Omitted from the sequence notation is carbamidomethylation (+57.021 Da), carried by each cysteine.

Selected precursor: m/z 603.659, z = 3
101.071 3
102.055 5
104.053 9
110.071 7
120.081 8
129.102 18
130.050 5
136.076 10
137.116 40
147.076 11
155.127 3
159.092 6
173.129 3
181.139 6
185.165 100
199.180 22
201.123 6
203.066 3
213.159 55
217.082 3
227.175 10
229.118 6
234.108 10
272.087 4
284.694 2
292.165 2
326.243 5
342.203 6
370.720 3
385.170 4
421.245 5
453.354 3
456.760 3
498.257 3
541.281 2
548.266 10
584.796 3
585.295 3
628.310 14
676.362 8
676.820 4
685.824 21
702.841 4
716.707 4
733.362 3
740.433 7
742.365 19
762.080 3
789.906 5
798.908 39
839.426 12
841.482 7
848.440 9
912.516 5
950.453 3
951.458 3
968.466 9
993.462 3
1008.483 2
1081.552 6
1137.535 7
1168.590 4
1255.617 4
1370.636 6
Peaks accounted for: 147.08: y1 | 234.11: y2 | 548.27: y5 | 676.36: y6 | 839.43: y7 | 968.47: y8 | 1081.55: y9 | 541.28: y9++ | 1168.59: y10 | 584.80: y10++ | 1255.62: y11 | 628.31: y11++ | 1370.64: y12 | 685.82: y12++ | 742.37: y13++ | 798.91: y14++ | 848.44: y15++ | 213.16: b2 | 326.24: b3 | 130.05: y1-NH3 | 217.08: y2-NH3 | 950.45: y8-H2O | 676.82: y12-H2O++ | 733.36: y13-H2O++ | 789.91: y14-H2O++ | 185.17: a2 | 173.13: int(SL-CO) | 199.18: int(LL-CO) | 201.12: int(SL) | 203.07: int(DS) | 227.18: int(LL) | 229.12: int(LD) | 292.17: int(YK) | 342.20: int(LLD) | 101.07: Q immonium | 102.06: E immonium | 136.08: Y immonium | 585.30: y10++ isotope | 951.46: y8-H2O isotope
Best hit: IVLLDSSLEYKKGESQ - high, 99%
Molecular formula: C80H133N19O28 | Backbone bonds with an ion: 13 of 15 | From protein: T-complex protein 1 subunit gamma (CCT3, P49368) | Location: 238-253 | Observed mass: 1807.955 Da | Stretches of unproven order: K12-E14

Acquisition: Sample organism: Homo sapiens. Conditions of this sample: material: cell lysate; method: SILAC, Q Exactive; silac pair: MCF-10A vs MCF-7. Fragmentation was carried out by HCD.